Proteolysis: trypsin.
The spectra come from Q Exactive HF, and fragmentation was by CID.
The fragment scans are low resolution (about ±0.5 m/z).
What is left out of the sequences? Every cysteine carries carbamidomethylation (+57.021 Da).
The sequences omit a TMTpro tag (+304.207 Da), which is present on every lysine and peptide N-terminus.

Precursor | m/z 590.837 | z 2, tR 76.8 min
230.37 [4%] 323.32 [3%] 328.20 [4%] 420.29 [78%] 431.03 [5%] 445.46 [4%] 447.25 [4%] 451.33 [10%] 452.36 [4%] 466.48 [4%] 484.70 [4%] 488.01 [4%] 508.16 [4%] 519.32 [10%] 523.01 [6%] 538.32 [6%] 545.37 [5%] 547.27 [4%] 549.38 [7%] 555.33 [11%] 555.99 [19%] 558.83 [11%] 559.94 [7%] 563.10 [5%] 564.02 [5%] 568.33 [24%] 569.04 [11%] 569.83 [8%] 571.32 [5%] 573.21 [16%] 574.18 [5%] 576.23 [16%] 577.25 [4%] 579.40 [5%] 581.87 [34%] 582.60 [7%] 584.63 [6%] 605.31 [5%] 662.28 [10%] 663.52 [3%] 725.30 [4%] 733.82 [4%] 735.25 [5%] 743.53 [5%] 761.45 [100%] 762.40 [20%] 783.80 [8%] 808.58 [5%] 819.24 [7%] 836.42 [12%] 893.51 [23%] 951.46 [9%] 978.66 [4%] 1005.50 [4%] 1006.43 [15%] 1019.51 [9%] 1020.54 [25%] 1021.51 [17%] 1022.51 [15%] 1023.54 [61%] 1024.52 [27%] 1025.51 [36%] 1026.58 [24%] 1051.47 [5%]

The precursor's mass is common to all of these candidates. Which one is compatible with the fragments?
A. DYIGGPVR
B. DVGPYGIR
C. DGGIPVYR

(B)

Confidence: 0.99
Fragment matches: y4 508.16, y5 605.31, y6 662.28, y7 761.45, b1 420.29, b2 519.32, b3 576.23, b5 836.42, b6 893.51, b7 1006.43, y3-NH3 328.20, prec-H2O²⁺ 581.87, b3 iso1 577.25, y7 iso1 762.40